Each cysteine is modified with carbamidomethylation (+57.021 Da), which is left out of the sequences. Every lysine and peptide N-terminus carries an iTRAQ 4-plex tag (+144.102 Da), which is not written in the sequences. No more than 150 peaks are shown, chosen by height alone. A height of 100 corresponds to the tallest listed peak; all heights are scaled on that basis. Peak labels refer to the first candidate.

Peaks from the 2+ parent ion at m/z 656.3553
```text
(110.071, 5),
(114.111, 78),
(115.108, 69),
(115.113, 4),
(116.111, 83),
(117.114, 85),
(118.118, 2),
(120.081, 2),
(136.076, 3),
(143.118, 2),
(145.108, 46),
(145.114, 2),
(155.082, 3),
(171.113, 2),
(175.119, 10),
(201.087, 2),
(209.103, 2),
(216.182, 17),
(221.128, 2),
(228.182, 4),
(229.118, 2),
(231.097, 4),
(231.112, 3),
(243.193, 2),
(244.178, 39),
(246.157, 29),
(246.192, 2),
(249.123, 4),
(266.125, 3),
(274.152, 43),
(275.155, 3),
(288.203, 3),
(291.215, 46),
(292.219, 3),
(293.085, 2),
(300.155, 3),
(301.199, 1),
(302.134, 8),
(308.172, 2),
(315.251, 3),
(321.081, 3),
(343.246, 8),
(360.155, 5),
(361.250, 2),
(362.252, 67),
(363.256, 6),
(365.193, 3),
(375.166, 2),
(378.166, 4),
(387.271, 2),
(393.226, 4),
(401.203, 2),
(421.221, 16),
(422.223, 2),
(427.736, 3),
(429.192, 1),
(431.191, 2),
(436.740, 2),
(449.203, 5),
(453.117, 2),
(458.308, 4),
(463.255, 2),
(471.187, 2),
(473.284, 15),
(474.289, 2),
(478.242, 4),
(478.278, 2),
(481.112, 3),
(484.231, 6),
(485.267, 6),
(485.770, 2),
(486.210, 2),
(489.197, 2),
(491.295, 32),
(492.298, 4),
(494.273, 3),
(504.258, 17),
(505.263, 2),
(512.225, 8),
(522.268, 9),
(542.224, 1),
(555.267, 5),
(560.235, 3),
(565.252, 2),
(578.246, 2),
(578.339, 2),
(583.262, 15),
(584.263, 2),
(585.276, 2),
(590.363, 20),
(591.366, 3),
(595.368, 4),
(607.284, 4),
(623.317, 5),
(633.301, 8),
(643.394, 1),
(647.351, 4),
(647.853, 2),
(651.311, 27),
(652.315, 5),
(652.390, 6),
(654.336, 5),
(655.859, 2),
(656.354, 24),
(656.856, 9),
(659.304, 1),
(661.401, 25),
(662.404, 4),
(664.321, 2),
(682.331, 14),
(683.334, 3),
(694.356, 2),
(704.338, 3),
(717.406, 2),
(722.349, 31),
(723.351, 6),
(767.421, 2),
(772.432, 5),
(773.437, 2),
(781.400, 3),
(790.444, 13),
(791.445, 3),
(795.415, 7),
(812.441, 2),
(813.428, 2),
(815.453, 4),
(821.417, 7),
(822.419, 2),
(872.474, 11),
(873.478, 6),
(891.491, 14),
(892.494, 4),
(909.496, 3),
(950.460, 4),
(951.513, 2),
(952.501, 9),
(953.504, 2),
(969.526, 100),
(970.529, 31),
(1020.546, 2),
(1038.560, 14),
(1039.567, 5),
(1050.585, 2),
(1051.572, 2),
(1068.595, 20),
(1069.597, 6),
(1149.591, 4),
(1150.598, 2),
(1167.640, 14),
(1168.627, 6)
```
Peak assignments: y_1 +K at 291.215; y_2 +A at 362.252; y_3 +E at 491.295; y_4 +V at 590.363; y_5 +A at 661.401; y_6 +E at 790.444; y_7 +T at 891.491; y_8 +F at 1038.560; b_1 +E at 274.152; b_2 +F at 421.221; b_3 +T at 522.268; b_4 +E at 651.311; b_5 +A at 722.349; b_6 +V at 821.417; b_7 +E at 950.460; y_3-H2O at 473.284; y_5-H2O at 643.394; y_6-H2O at 772.432; y_8-H2O at 1020.546; b_3-H2O at 504.258; b_4-H2O at 633.301; b_5-H2O at 704.338; a_1 at 246.157; a_2 at 393.226; a_3 at 494.273; a_4 at 623.317; a_5 at 694.356; precursor-H2O^2 at 647.351; precursor^2 at 656.354; int. AV-CO at 143.118; int. AV at 171.113; int. EA at 201.087; int. FT-CO at 221.128; int. VE at 229.118; int. TE at 231.097; int. FT-H2O at 231.112; int. FT at 249.123; int. EAV at 300.155; int. TEA at 302.134; int. FTE-H2O at 360.155; int. FTE at 378.166; int. TEAV at 401.203; int. FTEA at 449.203; immonium F at 120.081; intact tag at 145.108; reporter at 114.111; reporter at 115.108; reporter at 115.113; reporter at 116.111; reporter at 117.114; reporter iso1 at 118.118; b_1 iso1 at 275.155; y_1 iso1 at 292.219; y_2 iso1 at 363.256; b_2 iso1 at 422.223; y_3-H2O iso1 at 474.289; y_3 iso1 at 492.298; b_3-H2O iso1 at 505.263; y_4 iso1 at 591.366; precursor-H2O^2 iso1 at 647.853; b_4 iso1 at 652.315; precursor^2 iso1 at 656.856; y_5 iso1 at 662.404; b_5 iso1 at 723.351; y_6-H2O iso1 at 773.437; y_6 iso1 at 791.445; b_6 iso1 at 822.419; y_7 iso1 at 892.494; y_8 iso1 at 1039.567
Matches: {"EFTEAVEAK": "99%"}
PTMs: only the fixed ones; Molecular formula: C53[13C]6H94N12[15N]2O19; Bond coverage: 8 of 8; Precursor neutral mass: 1310.696 Da

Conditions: Taxonomy: Mus musculus. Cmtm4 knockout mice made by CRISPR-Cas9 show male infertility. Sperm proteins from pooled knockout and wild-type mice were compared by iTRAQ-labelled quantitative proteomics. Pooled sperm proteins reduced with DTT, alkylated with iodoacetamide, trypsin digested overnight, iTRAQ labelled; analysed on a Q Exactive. Proteins were subjected to digestion with trypsin. Measured on Q Exactive.